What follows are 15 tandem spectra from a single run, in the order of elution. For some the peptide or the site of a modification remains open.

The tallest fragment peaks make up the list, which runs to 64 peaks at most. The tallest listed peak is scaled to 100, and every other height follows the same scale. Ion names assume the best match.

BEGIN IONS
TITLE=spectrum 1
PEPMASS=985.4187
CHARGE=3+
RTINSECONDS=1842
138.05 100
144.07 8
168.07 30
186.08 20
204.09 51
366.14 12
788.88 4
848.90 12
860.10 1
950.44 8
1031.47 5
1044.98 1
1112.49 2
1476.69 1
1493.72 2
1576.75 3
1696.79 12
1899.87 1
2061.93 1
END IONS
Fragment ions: none
Sequence: no reliable match

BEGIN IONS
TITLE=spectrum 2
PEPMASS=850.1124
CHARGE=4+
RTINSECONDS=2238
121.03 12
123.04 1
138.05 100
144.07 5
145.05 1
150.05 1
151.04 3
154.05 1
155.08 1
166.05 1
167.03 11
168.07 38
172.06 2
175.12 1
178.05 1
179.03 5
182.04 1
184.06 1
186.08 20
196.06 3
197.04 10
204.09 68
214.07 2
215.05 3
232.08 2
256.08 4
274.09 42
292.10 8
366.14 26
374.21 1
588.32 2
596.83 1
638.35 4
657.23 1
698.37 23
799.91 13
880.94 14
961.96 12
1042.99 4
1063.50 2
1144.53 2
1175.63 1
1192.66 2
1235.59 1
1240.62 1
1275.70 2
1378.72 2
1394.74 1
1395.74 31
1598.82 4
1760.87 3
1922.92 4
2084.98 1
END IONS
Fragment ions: 175.12: y1 +R, 374.21: y3 +QA, 138.05: oxonium HexNAc fragment, 144.07: oxonium HexNAc fragment, 168.07: oxonium HexNAc-2H2O, 186.08: oxonium HexNAc-H2O, 204.09: oxonium HexNAc, 274.09: oxonium NeuAc-H2O, 292.10: oxonium NeuAc, 366.14: oxonium HexHexNAc, 596.83: Y0 2+, 657.23: oxonium HexHexNAcNeuAc, 698.37: Y1 2+, 799.91: Y2 2+, 880.94: Y3 2+, 961.96: Y4 2+, 1042.99: Y5 2+, 1192.66: Y0, 1395.74: Y1, 1598.82: Y2, 1760.87: Y3, 1922.92: Y4, 2084.98: Y5
Sequence: [TMTpro]-N[Glycan:HexNAc4Hex5NeuAc2]VTAEQAR - probable, 90%

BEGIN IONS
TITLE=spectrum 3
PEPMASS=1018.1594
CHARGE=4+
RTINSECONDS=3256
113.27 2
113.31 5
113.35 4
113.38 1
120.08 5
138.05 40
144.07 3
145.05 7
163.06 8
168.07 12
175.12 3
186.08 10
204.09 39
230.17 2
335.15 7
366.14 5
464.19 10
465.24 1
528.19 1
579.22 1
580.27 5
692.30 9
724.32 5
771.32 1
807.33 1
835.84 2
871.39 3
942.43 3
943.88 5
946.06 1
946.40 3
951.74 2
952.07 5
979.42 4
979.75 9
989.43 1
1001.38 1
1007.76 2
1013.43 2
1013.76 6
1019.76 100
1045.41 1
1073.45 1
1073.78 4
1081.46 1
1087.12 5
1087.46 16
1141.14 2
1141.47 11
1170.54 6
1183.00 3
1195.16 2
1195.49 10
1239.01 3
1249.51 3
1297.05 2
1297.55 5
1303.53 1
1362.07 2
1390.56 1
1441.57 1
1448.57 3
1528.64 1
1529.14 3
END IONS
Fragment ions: 175.12: y1 +R, 335.15: y2 +C[Carbamidomethyl], 464.19: y3 +E, 579.22: y4 +D, 692.30: y5 +I, 807.33: y6 +D, 465.24: b1 +[TMTpro]-C[Carbamidomethyl], 580.27: b2 +D, 724.32: b4 +SG, 871.39: b5 +F, 942.43: b6 +A, 1170.54: b8 +LD, 1081.46: b16 2+, 138.05: oxonium HexNAc fragment, 144.07: oxonium HexNAc fragment, 168.07: oxonium HexNAc-2H2O, 186.08: oxonium HexNAc-H2O, 204.09: oxonium HexNAc, 366.14: oxonium HexHexNAc, 528.19: oxonium Hex2HexNAc, 951.74: Y0 3+, 1087.12: Y2 3+, 1141.14: Y3 3+, 1195.16: Y4 3+, 1528.64: Y1 2+, 120.08: immonium F, 952.07: Y0 3+ iso1, 1087.46: Y2 3+ iso1, 1529.14: Y1 2+ iso1
Sequence: [TMTpro]-C[Carbamidomethyl]DSGFALDSEERN[Glycan:HexNAc2Hex5]C[Carbamidomethyl]TDIDEC[Carbamidomethyl]R - probable, 90%

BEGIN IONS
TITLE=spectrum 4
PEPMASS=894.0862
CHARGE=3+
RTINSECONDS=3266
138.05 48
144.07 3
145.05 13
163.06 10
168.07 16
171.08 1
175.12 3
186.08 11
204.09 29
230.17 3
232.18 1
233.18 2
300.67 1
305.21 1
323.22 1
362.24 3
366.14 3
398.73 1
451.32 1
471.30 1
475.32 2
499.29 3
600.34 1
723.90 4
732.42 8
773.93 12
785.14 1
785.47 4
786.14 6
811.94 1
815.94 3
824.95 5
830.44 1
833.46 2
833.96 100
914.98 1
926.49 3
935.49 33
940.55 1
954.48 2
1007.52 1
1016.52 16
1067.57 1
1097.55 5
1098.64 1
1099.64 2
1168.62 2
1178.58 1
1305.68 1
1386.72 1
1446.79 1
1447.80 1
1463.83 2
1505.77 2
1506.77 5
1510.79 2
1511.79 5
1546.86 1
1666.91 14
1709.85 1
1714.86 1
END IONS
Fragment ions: 175.12: y1 +R, 362.24: b1 +[TMTpro]-G, 499.29: b2 +H, 600.34: b3 +T, 300.67: b3 2+, 398.73: b5-H2O 2+, 471.30: a2, 138.05: oxonium HexNAc fragment, 144.07: oxonium HexNAc fragment, 168.07: oxonium HexNAc-2H2O, 186.08: oxonium HexNAc-H2O, 204.09: oxonium HexNAc, 366.14: oxonium HexHexNAc, 732.42: Y0 2+, 833.96: Y1 2+, 935.49: Y2 2+, 1016.52: Y3 2+, 1097.55: Y4 2+, 1178.58: Y5 2+, 1463.83: Y0, 1666.91: Y1, 305.21: whole tag
Sequence: [TMTpro]-GHTLTLN[Glycan:HexNAc2Hex5]FTR - probable, 90%

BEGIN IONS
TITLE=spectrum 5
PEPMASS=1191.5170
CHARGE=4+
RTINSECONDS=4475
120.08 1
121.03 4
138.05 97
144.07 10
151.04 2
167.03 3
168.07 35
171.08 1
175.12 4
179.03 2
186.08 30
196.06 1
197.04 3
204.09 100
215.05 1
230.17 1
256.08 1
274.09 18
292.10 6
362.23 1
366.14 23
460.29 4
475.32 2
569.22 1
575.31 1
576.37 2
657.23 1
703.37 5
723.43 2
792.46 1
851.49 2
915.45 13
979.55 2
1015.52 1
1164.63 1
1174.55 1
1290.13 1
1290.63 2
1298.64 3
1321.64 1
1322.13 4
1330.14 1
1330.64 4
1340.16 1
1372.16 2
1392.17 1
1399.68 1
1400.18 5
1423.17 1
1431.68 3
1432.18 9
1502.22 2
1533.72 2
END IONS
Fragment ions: 175.12: y1 +R, 460.29: y4 +TAI, 575.31: y5 +D, 703.37: y6 +Q, 915.45: y8 +PD, 1174.55: y10 +C[Carbamidomethyl]V, 362.23: b1 +[TMTpro]-G, 475.32: b2 +L, 576.37: b3 +T, 723.43: b4 +F, 851.49: b5 +Q, 979.55: b6 +Q, 1164.63: b8 +NA, 138.05: oxonium HexNAc fragment, 144.07: oxonium HexNAc fragment, 168.07: oxonium HexNAc-2H2O, 186.08: oxonium HexNAc-H2O, 204.09: oxonium HexNAc, 366.14: oxonium HexHexNAc, 1330.14: Y0 2+, 1431.68: Y1 2+, 120.08: immonium F, 1432.18: Y1 2+ iso1
Sequence: [TMTpro]-GLTFQQNASSM[Oxidation]C[Carbamidomethyl]VPDQDTAIR, glycosylated (about 2102 Da of glycan, composition uncertain), taking the precursor as the M+2 isotope peak - probable, 90%

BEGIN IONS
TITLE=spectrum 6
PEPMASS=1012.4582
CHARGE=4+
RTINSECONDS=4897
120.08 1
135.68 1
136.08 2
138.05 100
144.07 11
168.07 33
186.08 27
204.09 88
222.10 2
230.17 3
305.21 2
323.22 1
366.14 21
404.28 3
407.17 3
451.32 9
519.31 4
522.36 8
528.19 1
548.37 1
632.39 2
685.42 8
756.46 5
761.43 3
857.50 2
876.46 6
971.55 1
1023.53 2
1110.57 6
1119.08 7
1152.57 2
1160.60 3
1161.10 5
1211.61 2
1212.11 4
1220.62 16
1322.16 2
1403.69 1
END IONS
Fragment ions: 451.32: y1 +K[TMTpro], 522.36: y2 +A, 685.42: y3 +Y, 756.46: y4 +A, 857.50: y5 +T, 971.55: y6 +N, 404.28: b1 +[TMTpro]-V, 519.31: b2 +D, 632.39: b3 +L, 761.43: b4 +E, 876.46: b5 +D, 1023.53: b6 +F, 1152.57: b7 +E, 138.05: oxonium HexNAc fragment, 144.07: oxonium HexNAc fragment, 168.07: oxonium HexNAc-2H2O, 186.08: oxonium HexNAc-H2O, 204.09: oxonium HexNAc, 366.14: oxonium HexHexNAc, 528.19: oxonium Hex2HexNAc, 1119.08: Y0 2+, 1220.62: Y1 2+, 1322.16: Y2 2+, 120.08: immonium F, 136.08: immonium Y, 305.21: whole tag
Sequence: [TMTpro]-VDLEDFENNTAYAK[TMTpro] with an N-glycan of about 1810 Da, composition not settled - probable, 90%

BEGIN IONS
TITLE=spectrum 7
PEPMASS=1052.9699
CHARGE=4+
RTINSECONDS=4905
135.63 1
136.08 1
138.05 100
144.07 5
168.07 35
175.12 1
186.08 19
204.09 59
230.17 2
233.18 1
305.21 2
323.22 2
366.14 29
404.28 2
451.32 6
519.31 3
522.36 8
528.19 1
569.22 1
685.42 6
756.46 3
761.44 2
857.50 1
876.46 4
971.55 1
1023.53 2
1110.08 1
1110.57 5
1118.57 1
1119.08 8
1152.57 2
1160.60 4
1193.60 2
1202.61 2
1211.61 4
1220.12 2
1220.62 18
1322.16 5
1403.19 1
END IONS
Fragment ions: 451.32: y1 +K[TMTpro], 522.36: y2 +A, 685.42: y3 +Y, 756.46: y4 +A, 857.50: y5 +T, 971.55: y6 +N, 404.28: b1 +[TMTpro]-V, 519.31: b2 +D, 761.44: b4 +LE, 876.46: b5 +D, 1023.53: b6 +F, 1152.57: b7 +E, 138.05: oxonium HexNAc fragment, 144.07: oxonium HexNAc fragment, 168.07: oxonium HexNAc-2H2O, 186.08: oxonium HexNAc-H2O, 204.09: oxonium HexNAc, 366.14: oxonium HexHexNAc, 528.19: oxonium Hex2HexNAc, 1119.08: Y0 2+, 1220.62: Y1 2+, 1322.16: Y2 2+, 1403.19: Y3 2+, 136.08: immonium Y, 305.21: whole tag
Sequence: [TMTpro]-VDLEDFENNTAYAK[TMTpro], glycosylated (about 1972 Da of glycan, composition uncertain) - probable, 90%

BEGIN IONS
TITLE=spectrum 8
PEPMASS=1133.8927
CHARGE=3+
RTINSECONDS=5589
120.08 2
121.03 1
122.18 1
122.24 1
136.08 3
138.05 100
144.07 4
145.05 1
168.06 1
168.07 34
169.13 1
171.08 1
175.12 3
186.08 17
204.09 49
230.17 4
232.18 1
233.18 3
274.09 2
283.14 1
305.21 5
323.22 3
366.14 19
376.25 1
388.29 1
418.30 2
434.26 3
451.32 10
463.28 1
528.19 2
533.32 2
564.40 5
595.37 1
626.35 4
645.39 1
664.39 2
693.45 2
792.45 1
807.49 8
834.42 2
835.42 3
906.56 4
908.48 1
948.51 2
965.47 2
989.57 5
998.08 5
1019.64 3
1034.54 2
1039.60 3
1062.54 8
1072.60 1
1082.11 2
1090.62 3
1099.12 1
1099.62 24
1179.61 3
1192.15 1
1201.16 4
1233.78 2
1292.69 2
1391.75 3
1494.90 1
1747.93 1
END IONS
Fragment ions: 451.32: y1 +K[TMTpro], 564.40: y2 +L, 693.45: y3 +E, 807.49: y4 +N, 906.56: y5 +V, 1019.64: y6 +L, 1233.78: y8 +TL, 434.26: b1 +[TMTpro]-E, 533.32: b2 +V, 138.05: oxonium HexNAc fragment, 144.07: oxonium HexNAc fragment, 168.07: oxonium HexNAc-2H2O, 186.08: oxonium HexNAc-H2O, 204.09: oxonium HexNAc, 366.14: oxonium HexHexNAc, 528.19: oxonium Hex2HexNAc, 998.08: Y0 2+, 1099.62: Y1 2+, 1201.16: Y2 2+, 305.21: whole tag
Sequence: [TMTpro]-EVNDTLLVNELK[TMTpro] with an N-glycan of about 1403 Da, composition not settled, taking the precursor as the M+1 isotope peak - probable, 90%

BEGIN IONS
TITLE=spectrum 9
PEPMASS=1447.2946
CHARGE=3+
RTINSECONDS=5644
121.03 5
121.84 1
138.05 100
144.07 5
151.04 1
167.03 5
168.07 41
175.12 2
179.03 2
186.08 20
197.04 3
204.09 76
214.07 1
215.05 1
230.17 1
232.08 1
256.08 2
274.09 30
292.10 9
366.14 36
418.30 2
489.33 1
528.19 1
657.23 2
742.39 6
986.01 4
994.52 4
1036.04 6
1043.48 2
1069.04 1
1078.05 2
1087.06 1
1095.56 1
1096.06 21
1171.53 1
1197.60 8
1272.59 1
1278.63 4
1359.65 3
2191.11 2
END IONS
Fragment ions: 175.12: y1 +R, 742.39: y5, 1043.48: y8 +GED, 1171.53: y9 +Q, 1272.59: y10 +T, 418.30: b1 +[TMTpro]-L, 489.33: b2 +A, 138.05: oxonium HexNAc fragment, 144.07: oxonium HexNAc fragment, 168.07: oxonium HexNAc-2H2O, 186.08: oxonium HexNAc-H2O, 204.09: oxonium HexNAc, 274.09: oxonium NeuAc-H2O, 292.10: oxonium NeuAc, 366.14: oxonium HexHexNAc, 528.19: oxonium Hex2HexNAc, 657.23: oxonium HexHexNAcNeuAc, 994.52: Y0 2+, 1096.06: Y1 2+, 1197.60: Y2 2+, 1278.63: Y3 2+, 1359.65: Y4 2+, 2191.11: Y1
Sequence: [TMTpro]-LANLTQGEDQYYLR, glycosylated (about 2352 Da of glycan, composition uncertain) - probable, 90%

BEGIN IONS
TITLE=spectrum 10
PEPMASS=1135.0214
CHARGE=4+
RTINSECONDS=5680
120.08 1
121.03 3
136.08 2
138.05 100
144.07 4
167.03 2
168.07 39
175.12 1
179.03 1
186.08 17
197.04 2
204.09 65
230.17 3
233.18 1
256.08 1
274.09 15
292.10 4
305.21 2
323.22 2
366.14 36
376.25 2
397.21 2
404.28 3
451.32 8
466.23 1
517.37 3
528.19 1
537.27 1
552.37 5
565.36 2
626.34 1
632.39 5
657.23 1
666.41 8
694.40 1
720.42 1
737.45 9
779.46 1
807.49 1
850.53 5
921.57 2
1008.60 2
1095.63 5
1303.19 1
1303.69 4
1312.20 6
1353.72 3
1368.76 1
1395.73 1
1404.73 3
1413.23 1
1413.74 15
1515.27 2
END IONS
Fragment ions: 451.32: y1 +K[TMTpro], 552.37: y2 +T, 666.41: y3 +N, 737.45: y4 +A, 850.53: y5 +L, 921.57: y6 +A, 1008.60: y7 +S, 1095.63: y8 +S, 1368.76: y11 +SSV, 404.28: b1 +[TMTpro]-V, 517.37: b2 +I, 632.39: b3 +D, 779.46: b4 +F, 720.42: y4-NH3, 138.05: oxonium HexNAc fragment, 144.07: oxonium HexNAc fragment, 168.07: oxonium HexNAc-2H2O, 186.08: oxonium HexNAc-H2O, 204.09: oxonium HexNAc, 274.09: oxonium NeuAc-H2O, 292.10: oxonium NeuAc, 366.14: oxonium HexHexNAc, 528.19: oxonium Hex2HexNAc, 657.23: oxonium HexHexNAcNeuAc, 1312.20: Y0 2+, 1413.74: Y1 2+, 1515.27: Y2 2+, 120.08: immonium F, 305.21: whole tag
Sequence: [TMTpro]-VIDFN[Glycan:HexNAc4Hex5NeuAc1]C[Carbamidomethyl]TTSSVSSALANTK[TMTpro] - probable, 90%

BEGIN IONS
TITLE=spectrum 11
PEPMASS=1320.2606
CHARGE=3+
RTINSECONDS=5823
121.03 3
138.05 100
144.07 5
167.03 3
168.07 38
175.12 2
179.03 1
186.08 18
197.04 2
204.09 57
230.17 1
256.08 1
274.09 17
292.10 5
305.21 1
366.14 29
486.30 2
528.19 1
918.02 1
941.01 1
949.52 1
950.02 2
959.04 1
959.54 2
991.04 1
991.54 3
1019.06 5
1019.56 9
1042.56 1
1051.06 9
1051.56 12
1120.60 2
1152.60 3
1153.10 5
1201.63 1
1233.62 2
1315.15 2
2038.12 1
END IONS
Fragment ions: 175.12: y1 +R, 486.30: y4 +PTL, 1152.60: b8, 138.05: oxonium HexNAc fragment, 144.07: oxonium HexNAc fragment, 168.07: oxonium HexNAc-2H2O, 186.08: oxonium HexNAc-H2O, 204.09: oxonium HexNAc, 366.14: oxonium HexHexNAc, 528.19: oxonium Hex2HexNAc, 949.52: Y0 2+, 1051.06: Y1 2+, 1233.62: Y3 2+, 305.21: whole tag, 950.02: Y0 2+ iso1, 1051.56: Y1 2+ iso1
Sequence: [TMTpro]-M[Oxidation]IENGSLSFLPTLR, glycosylated (about 2061 Da of glycan, composition uncertain) - probable, 90%

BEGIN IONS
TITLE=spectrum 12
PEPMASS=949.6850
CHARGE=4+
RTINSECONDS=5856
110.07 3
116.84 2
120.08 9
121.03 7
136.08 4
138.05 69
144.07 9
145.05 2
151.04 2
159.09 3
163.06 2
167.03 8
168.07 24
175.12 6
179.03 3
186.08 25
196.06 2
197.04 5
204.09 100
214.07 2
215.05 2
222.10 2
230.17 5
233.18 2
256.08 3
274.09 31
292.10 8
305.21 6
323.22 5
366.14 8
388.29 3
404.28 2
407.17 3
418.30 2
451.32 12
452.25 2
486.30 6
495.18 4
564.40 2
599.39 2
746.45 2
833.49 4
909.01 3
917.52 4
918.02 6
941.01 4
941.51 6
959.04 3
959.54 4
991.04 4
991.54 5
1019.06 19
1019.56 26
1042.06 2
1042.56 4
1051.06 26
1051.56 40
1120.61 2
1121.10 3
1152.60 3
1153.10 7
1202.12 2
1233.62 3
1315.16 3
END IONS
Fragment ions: 175.12: y1 +R, 486.30: y4 +PTL, 599.39: y5 +L, 746.45: y6 +F, 833.49: y7 +S, 452.25: b1 +[TMTpro]-M[Oxidation], 138.05: oxonium HexNAc fragment, 144.07: oxonium HexNAc fragment, 168.07: oxonium HexNAc-2H2O, 186.08: oxonium HexNAc-H2O, 204.09: oxonium HexNAc, 274.09: oxonium NeuAc-H2O, 292.10: oxonium NeuAc, 366.14: oxonium HexHexNAc, 1051.06: Y1 2+, 1233.62: Y3 2+, 120.08: immonium F, 305.21: whole tag, 1051.56: Y1 2+ iso1
Sequence: [TMTpro]-M[Oxidation]IEN[Glycan:HexNAc4Hex4Fuc1NeuAc1]GSLSFLPTLR - probable, 90%

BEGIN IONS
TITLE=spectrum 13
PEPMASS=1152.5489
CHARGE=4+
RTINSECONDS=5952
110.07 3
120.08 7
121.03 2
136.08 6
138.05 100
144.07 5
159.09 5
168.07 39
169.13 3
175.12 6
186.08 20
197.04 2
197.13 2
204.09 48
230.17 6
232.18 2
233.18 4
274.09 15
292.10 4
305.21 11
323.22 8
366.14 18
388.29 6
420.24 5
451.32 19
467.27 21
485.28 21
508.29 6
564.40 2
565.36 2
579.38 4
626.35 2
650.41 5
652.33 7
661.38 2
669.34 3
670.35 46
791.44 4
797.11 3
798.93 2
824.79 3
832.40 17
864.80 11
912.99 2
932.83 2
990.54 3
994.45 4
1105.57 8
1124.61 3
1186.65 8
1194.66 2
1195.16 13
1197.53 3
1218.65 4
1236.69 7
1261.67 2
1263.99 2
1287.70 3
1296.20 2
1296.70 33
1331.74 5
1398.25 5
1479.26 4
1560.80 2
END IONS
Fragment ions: 451.32: y1 +K[TMTpro], 565.36: y2 +N, 467.27: y9 3+, 420.24: b1 +[TMTpro]-D, 661.38: b3 +LQ, 990.54: b6 +SLE, 1105.57: b7 +D, 1218.65: b8 +I, 1331.74: b9 +L, 798.93: b11 2+ +HQ, 912.99: b13 2+ +VE, 138.05: oxonium HexNAc fragment, 144.07: oxonium HexNAc fragment, 168.07: oxonium HexNAc-2H2O, 186.08: oxonium HexNAc-H2O, 204.09: oxonium HexNAc, 366.14: oxonium HexHexNAc, 797.11: Y0 3+, 864.80: Y1 3+, 1195.16: Y0 2+, 1296.70: Y1 2+, 1398.25: Y2 2+, 1479.26: Y3 2+, 110.07: immonium H, 305.21: whole tag
Sequence: [TMTpro]-DLQSLEDILHQVENK[TMTpro] carrying about 2216 Da of N-glycan of unsettled composition, taking the precursor as the M+2 isotope peak - probable, 90%

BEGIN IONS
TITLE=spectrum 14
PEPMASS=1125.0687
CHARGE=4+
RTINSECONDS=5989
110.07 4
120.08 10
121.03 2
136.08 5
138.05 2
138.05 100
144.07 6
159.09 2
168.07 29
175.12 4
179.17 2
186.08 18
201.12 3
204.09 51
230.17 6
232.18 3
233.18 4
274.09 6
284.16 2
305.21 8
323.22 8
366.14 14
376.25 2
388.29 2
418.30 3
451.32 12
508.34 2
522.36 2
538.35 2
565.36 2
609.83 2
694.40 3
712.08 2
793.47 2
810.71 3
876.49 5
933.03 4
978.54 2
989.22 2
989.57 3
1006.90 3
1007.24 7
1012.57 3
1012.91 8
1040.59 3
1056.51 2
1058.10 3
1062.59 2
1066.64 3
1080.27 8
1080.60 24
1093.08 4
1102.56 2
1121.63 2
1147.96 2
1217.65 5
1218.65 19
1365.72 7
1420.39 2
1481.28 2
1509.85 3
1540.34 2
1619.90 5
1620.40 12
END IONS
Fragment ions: 451.32: y1 +K[TMTpro], 565.36: y2 +N, 694.40: y3 +E, 793.47: y4 +V, 1066.64: b4, 876.49: b10 2+, 933.03: b11 2+ +I, 989.57: b12 2+ +L, 1058.10: b13 2+ +H, 1040.59: y6-H2O, 1619.90: b9-NH3, 138.05: oxonium HexNAc fragment, 144.07: oxonium HexNAc fragment, 168.07: oxonium HexNAc-2H2O, 186.08: oxonium HexNAc-H2O, 204.09: oxonium HexNAc, 366.14: oxonium HexHexNAc, 1012.57: Y0 3+, 1080.27: Y1 3+, 1147.96: Y2 3+, 201.12: int(SL), 110.07: immonium H, 305.21: whole tag, 1012.91: Y0 3+ iso1, 1080.60: Y1 3+ iso1
Sequence: [TMTpro]-VDK[TMTpro]DLQSLEDILHQVEN[Glycan:HexNAc4Hex4]K[TMTpro] picked at isotope +1 - probable, 90%

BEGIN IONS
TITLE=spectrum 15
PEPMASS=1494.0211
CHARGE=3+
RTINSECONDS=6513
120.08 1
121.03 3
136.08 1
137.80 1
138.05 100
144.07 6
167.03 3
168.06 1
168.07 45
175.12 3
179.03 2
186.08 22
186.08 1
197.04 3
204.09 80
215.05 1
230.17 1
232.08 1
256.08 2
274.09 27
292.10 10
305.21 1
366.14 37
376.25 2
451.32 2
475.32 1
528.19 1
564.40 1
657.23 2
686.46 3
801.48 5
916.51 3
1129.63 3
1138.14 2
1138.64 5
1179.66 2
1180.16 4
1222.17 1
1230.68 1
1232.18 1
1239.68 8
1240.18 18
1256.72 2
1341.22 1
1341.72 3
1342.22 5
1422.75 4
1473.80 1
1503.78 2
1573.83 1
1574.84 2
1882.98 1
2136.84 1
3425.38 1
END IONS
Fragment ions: 175.12: y1 +R, 686.46: y6, 801.48: y7 +D, 916.51: y8 +D, 1256.72: y11 +NLI, 1573.83: y14 +TSE, 376.25: b1 +[TMTpro]-A, 475.32: b2 +V, 1239.68: y11-NH3, 138.05: oxonium HexNAc fragment, 144.07: oxonium HexNAc fragment, 168.07: oxonium HexNAc-2H2O, 186.08: oxonium HexNAc-H2O, 204.09: oxonium HexNAc, 274.09: oxonium NeuAc-H2O, 292.10: oxonium NeuAc, 366.14: oxonium HexHexNAc, 528.19: oxonium Hex2HexNAc, 657.23: oxonium HexHexNAcNeuAc, 1138.14: Y0 2+, 1341.22: Y2 2+, 305.21: whole tag, 1138.64: Y0 2+ iso1, 1341.72: Y2 2+ iso1, 1342.22: Y2 2+ iso2, 1574.84: y14 iso1
Sequence: [TMTpro]-AVN[Glycan:HexNAc4Hex5NeuAc2]ITSENLIDDVVSLIR - probable, 90%

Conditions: Sampled organism(s): Homo sapiens. Digestion enzyme: trypsin. Acquired on Orbitrap Exploris 480 with HCD.